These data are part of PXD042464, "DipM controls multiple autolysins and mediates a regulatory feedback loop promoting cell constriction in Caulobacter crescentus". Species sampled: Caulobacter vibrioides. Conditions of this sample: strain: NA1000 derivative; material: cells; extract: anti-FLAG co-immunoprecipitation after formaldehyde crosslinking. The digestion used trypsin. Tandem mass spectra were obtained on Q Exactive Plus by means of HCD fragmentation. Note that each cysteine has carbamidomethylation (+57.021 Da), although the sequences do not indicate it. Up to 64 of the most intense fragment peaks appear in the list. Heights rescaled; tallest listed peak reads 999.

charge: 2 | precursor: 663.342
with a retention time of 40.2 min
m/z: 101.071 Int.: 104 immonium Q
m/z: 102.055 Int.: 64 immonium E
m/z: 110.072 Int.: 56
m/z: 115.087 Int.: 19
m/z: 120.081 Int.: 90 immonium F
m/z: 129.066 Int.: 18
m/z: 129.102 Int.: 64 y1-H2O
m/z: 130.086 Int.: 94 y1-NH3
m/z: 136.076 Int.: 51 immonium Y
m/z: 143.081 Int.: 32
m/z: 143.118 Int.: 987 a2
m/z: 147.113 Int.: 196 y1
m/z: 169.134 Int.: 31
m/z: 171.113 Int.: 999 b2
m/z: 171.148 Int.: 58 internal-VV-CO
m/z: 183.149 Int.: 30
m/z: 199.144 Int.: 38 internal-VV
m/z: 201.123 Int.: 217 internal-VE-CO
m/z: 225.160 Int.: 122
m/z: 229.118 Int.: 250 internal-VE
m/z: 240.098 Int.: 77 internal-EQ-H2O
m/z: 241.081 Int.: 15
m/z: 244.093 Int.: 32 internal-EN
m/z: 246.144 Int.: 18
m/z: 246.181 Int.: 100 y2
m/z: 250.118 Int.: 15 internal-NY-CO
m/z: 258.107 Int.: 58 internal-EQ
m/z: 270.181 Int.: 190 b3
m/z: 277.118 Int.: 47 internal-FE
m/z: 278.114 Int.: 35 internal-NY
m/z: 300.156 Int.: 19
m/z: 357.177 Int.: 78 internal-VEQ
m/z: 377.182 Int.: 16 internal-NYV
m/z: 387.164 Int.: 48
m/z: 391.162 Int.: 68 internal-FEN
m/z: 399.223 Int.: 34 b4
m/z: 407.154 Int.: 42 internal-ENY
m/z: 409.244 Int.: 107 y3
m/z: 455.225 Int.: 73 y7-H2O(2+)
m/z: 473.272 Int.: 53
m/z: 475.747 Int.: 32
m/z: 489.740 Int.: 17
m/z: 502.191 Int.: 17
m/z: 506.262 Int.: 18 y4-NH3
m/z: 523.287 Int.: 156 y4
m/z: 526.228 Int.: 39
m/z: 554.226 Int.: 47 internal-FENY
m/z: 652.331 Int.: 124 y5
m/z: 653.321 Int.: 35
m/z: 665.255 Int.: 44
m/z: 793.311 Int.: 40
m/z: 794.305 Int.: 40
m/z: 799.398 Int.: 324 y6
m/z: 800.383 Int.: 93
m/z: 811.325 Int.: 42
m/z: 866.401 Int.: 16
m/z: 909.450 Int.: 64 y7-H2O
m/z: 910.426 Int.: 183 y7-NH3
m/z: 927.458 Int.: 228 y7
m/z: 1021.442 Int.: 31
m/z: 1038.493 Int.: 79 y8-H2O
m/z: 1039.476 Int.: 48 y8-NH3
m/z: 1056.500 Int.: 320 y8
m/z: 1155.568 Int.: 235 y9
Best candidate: AVVEQFENYVK (99%)
PTMs: none | Calculated monoisotopic mass: 1324.6663 Da | Source protein: Lon protease (lon, B8GX12) | Organism: Caulobacter vibrioides